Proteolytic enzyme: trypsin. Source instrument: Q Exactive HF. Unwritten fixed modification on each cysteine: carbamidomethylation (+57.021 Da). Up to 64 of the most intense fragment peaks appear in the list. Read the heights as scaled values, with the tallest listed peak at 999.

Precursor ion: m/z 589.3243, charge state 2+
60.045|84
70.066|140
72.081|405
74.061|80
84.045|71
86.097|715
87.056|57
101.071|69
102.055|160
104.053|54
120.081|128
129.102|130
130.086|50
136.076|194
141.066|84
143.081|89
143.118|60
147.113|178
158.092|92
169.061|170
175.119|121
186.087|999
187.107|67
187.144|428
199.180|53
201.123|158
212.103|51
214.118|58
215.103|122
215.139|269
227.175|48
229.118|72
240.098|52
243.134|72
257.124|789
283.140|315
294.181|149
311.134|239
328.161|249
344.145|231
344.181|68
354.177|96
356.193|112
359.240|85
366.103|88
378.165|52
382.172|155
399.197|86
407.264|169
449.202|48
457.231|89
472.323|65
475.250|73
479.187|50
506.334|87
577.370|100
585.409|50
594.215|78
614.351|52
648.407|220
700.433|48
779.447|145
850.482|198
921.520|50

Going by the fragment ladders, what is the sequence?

The precursor is at m/z 589.3243, its charge is 2+, and its neutral mass is 1176.634 Da.

y series | from C-terminus | start H2O + H+ (19.018):
y1 147.113: +128.095 = K
y2 294.181: +147.068 = F
y3 407.264: +113.083 = L/I
y4 506.334: +99.070 = V
y5 577.370: +71.036 = A
y6 648.407: +71.037 = A
y7 779.447: +131.040 = M
y8 850.482: +71.035 = A
y9 921.520: +71.038 = A
Interval from the last y ion to the full peptide (MH+): 256.12 = maybe Q + Q

For the b series, read from the N-terminus and start from a proton (1.007):
b2 186.087: +185.080 = a gap (could be A + N, or G + Q, in either order)
b3 257.124: +71.037 = A
b4 328.161: +71.037 = A
b5 399.197: +71.036 = A

These steps get as far as [185.080]AAAMAAVLFK, leaving the gaps open. Each L may be isoleucine.

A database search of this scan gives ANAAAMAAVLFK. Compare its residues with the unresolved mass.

Gap 185.080 -> AN (185.080)
The whole peptide comes to 1176.633 Da, against 1176.634 measured.

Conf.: very strong, 99%
Matched peaks: 72.081 (imm. V), 86.097 (imm. L/I), 87.056 (imm. N), 104.053 (imm. M), 120.081 (imm. F), 129.102 (y1-H2O), 130.086 (y1-NH3), 143.081 (internal AA), 147.113 (y1), 158.092 (a2), 169.061 (b2-NH3), 186.087 (b2), 214.118 (internal AAA), 240.098 (b3-NH3), 257.124 (b3), 294.181 (y2), 311.134 (b4-NH3), 328.161 (b4), 382.172 (b5-NH3), 399.197 (b5), 407.264 (y3), 506.334 (y4), 577.370 (y5), 648.407 (y6), 779.447 (y7), 850.482 (y8), 921.520 (y9)